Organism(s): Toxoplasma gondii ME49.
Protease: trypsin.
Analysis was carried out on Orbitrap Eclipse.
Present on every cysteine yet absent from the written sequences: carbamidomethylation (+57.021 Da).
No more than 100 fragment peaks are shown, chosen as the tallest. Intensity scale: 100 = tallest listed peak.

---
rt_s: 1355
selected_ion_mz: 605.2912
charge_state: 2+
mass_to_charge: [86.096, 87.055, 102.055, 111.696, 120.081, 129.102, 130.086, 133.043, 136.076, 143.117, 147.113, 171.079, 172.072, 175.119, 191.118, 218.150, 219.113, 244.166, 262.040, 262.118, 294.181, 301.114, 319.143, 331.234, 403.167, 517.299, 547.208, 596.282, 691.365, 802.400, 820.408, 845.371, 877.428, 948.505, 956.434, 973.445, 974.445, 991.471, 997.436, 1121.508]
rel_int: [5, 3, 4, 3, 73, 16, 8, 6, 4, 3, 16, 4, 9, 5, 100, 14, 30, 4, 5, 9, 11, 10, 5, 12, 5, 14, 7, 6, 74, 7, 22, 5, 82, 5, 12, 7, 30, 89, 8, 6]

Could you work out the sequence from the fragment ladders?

The 2+ precursor ion, m/z 605.2912, has neutral mass 1208.568 Da.

y ladder as read from the C-terminus, with water plus a proton (19.018) as the base:
y1 147.113: +128.095 = K
y2 218.150: +71.037 = A
y3 331.234: +113.084 = L/I
y? 517.299: +186.065 = maybe W, or A + D, or E + G; order not shown
y? 691.365: +174.066 = maybe S + S
y? 820.408: +129.043 = E
y? 877.428: +57.020 = G
y? 991.471: +114.043 = N
Remainder from the last y ion to MH+: 218.10 = maybe A + F; order not shown

Reading, N- to C-terminus: [gap 218.10]NGE[gap 174.066][gap 186.065]LAK (unresolved stretches are given as masses). Each L may be isoleucine.

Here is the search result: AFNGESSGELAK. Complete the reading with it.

AF accounts for the 218.10 gap (calc. 218.106).
SS accounts for the 174.066 gap (calc. 174.064).
GE accounts for the 186.065 gap (calc. 186.064).
Calculated mass 1208.567 Da; observed 1208.568 Da.

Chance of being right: 99%
Matched peaks: 86.10 [Imm-L/I], 87.06 [Imm-N], 102.06 [Imm-E], 120.08 [Imm-F], 129.10 [y1-H2O], 130.09 [y1-NH3], 147.11 [y1], 172.07 [internal-NG], 191.12 [a2], 218.15 [y2], 219.11 [b2], 262.12 [internal-FN], 301.11 [internal-NGE], 319.14 [internal-FNG], 331.23 [y3], 517.30 [y5], 596.28 [p-H2O²⁺], 691.37 [y7], 802.40 [y8-H2O], 820.41 [y8], 877.43 [y9], 974.45 [y10-NH3], 991.47 [y10], 1121.51 [y11-NH3]